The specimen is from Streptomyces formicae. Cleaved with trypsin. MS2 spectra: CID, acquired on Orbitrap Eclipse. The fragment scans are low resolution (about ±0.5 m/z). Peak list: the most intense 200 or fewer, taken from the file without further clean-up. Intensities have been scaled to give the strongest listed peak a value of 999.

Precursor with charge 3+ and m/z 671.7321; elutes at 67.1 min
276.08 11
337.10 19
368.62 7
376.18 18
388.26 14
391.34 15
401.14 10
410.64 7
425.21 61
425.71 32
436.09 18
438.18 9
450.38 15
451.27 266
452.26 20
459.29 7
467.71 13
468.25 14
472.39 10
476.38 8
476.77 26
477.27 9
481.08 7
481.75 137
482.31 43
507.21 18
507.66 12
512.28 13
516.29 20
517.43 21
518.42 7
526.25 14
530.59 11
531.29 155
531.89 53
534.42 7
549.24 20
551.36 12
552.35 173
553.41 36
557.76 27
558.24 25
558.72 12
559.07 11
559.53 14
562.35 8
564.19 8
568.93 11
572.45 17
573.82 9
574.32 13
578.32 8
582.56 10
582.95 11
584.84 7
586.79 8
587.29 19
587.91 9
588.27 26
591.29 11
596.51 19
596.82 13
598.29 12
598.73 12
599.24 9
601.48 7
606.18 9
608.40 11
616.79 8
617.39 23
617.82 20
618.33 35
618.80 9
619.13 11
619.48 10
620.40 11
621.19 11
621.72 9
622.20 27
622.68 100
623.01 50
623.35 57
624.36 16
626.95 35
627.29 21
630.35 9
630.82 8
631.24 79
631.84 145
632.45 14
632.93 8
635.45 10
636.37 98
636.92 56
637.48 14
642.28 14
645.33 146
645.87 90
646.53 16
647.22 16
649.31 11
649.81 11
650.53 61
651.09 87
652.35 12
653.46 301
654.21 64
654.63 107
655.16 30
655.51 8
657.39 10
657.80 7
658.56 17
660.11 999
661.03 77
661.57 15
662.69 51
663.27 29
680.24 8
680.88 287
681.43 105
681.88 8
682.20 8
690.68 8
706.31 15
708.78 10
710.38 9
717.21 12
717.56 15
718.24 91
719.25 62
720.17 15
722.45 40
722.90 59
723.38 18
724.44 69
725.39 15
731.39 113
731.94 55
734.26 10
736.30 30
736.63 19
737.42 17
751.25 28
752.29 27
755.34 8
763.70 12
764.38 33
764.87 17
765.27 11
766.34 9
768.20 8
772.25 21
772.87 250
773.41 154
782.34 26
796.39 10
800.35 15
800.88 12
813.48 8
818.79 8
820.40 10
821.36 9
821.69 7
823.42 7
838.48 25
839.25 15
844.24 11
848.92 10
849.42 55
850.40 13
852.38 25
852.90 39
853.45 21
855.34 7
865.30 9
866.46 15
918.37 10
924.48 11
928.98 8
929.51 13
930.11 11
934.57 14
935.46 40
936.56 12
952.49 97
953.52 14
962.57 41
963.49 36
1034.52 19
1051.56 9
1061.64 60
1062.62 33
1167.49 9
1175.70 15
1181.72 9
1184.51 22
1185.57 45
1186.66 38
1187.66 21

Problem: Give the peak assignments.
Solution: 451.27 y(1), 552.35 y(2), 653.46 y(3), 724.44 y(4), 838.48 y(5), 952.49 y(6), 849.42 b(6), 962.57 b(7), 481.75 b(7)++, 1061.64 b(8), 531.29 b(8)++, 645.33 b(10)++, 680.88 b(11)++, 731.39 b(12)++, 935.46 y(6)-NH3, 772.87 b(13)-H2O++, 636.37 y(3)-NH3 or b(10)-H2O++, 452.26 y(1) iso1, 553.41 y(2) iso1, 725.39 y(4) iso1, 850.40 b(6) iso1, 936.56 y(6)-NH3 iso1, 953.52 y(6) iso1, 1062.62 b(8) iso1

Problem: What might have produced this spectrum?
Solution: [+304.2071]-ATSTALLVNNATTK[+304.2071] - 99%

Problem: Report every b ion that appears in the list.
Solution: b6, b7, b8, b10, b11 and b12.

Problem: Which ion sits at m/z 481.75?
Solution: m/z 481.75 corresponds to b(7)++, i.e. the first 7 residues (ATSTALL), charge 2+.

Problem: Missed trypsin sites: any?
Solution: None.